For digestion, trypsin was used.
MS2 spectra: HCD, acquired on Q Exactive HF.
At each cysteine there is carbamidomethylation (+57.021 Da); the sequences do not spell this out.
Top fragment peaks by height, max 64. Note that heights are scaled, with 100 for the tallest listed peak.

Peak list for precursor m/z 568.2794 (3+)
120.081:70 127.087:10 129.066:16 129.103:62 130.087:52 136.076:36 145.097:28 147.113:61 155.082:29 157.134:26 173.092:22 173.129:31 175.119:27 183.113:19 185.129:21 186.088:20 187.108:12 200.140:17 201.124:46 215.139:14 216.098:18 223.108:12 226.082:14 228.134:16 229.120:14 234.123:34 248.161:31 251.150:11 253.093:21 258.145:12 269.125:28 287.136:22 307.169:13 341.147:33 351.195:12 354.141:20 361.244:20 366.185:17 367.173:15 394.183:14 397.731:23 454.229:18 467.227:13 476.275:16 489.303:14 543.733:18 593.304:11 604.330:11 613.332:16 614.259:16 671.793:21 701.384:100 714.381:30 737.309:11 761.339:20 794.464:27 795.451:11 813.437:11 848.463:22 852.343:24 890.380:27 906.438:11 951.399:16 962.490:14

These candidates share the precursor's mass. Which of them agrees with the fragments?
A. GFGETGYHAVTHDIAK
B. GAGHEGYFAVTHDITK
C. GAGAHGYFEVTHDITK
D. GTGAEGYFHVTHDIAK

Answer: C, GAGAHGYFEVTHDITK. How many b and y ions does each candidate match? 1 for A, 12 for B, 14 for C and 3 for D.

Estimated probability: 0.99
Annotation:
120.08: immonium F
129.07: b2
129.10: y1-H2O
130.09: y1-NH3
136.08: immonium Y
147.11: y1
186.09: b3
248.16: y2
307.17: y5++
354.14: int(THD)
361.24: y3
394.18: b5
467.23: int(EVTH)
476.28: y4
613.33: y5
671.79: b13++
714.38: y6
761.34: b8
813.44: y7
890.38: b9